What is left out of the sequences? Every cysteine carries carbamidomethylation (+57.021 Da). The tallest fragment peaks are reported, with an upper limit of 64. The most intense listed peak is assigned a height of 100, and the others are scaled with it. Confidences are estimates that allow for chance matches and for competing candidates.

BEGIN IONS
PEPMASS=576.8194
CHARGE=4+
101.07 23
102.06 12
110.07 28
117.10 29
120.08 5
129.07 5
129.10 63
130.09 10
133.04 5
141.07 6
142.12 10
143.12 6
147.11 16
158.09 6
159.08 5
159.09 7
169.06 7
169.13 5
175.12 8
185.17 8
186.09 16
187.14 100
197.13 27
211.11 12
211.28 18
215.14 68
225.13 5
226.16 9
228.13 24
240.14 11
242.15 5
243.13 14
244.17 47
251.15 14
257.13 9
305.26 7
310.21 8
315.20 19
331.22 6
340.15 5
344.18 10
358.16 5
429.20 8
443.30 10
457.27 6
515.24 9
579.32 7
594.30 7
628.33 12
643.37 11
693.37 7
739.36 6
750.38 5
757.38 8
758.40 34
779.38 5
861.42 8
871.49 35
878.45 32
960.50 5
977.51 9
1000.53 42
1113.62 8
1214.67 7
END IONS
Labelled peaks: immonium Q = 101.07, immonium E = 102.06, immonium H = 110.07, y1-H2O = 129.10, y1-NH3 = 130.09, y1 = 147.11, b2-NH3 = 211.11, y2-H2O = 226.16, b2 = 228.13, y2 = 244.17, y3 = 315.20, internal ELD-H2O = 340.15, internal TIE = 344.18, internal ELD = 358.16, internal ELDA = 429.20, y4 = 443.30, internal ITIE = 457.27, b5 = 579.32, y6 = 643.37, b6 = 693.37, y7 = 758.40, b8-NH3 = 861.42, y8 = 871.49, b8 = 878.45, b9 = 977.51, y9 = 1000.53, y10 = 1113.62, y11 = 1214.67
Putative peptide: VQLHTNQGVITIELDAEKAPK
Confidence in the match: high, 99%
Molecular formula: C101H170N28O33 | Calculated monoisotopic mass: 2303.2485 Da | Precursor mass error: -0.0 ppm | Share of listed intensity explained: 51% | From protein: Peptidyl-prolyl cis-trans isomerase (ppiB, Q0KCB2) | Location: 4-24 | Taxon: Cupriavidus necator | Observed mass: 2303.248 Da

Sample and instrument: Material from Cupriavidus necator H16 was analysed. Experimental condition: strain: Re2058/pCB113 (derived from H16); material: promoter pull-down eluate from crude protein extract; medium: mineral salts medium with canola oil and urea; treatment: promoter DNA pull-down. Enzymatic digestion was performed using trypsin. Run on Q Exactive HF. Charge deconvolution was applied to those fragments whose charge was readable.